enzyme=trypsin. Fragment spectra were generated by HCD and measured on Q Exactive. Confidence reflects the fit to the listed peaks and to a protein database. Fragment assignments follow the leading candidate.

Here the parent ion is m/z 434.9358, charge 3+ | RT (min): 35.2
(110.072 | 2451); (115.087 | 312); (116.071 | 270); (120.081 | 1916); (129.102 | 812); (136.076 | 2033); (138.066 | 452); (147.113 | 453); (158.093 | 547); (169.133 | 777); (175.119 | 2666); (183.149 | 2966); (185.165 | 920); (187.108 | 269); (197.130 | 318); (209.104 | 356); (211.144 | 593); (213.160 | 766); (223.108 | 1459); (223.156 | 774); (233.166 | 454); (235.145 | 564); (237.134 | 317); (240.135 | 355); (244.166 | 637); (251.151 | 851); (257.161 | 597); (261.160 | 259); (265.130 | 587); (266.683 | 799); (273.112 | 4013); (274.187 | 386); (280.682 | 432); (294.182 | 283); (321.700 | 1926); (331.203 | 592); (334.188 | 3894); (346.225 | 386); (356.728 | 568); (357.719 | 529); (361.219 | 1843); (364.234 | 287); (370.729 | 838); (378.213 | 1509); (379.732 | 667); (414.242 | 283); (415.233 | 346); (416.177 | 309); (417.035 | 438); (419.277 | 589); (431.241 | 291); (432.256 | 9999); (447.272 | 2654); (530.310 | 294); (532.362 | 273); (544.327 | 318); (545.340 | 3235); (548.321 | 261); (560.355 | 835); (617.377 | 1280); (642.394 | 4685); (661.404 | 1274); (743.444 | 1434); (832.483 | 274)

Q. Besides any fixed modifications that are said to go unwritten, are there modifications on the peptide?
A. No modifications to list.

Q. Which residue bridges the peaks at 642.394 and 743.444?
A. Between the peaks lies a gap of 101.050, matching threonine (T), for which the residue mass is 101.048.

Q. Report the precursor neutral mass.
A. It is 1301.786 Da, since (m/z − 1.00728) × 3 gives that value.

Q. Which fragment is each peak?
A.
m/z 175.119: y1+ +R
m/z 274.187: y2+ +V
m/z 361.219: y3+ +S
m/z 432.256: y4+ +A
m/z 545.340: y5+ +I
m/z 642.394: y6+ +P
m/z 321.700: y6++
m/z 743.444: y7+ +T
m/z 197.130: b2+ +PV
m/z 334.188: b3+ +H
m/z 447.272: b4+ +I
m/z 560.355: b5+ +L
m/z 280.682: b5++
m/z 661.404: b6+ +T
m/z 331.203: b6++
m/z 379.732: b7++ +P
m/z 158.093: y1-NH3+
m/z 257.161: y2-NH3+
m/z 414.242: y4-H2O+
m/z 415.233: y4-NH3+
m/z 370.729: b7-H2O++
m/z 169.133: a2+
m/z 419.277: a4+
m/z 532.362: a5+
m/z 183.149: PI-CO internal
m/z 187.108: SV internal
m/z 211.144: PI internal
m/z 223.156: HI-CO internal
m/z 237.134: VH internal
m/z 251.151: HI internal
m/z 364.234: HIL internal
m/z 110.072: imm(H)

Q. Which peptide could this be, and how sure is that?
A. PVHILTPIASVR
Certainty: 99%

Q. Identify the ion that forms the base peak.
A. The peak at m/z 432.256 is y4+: the last 4 residues (ASVR), charge 1+.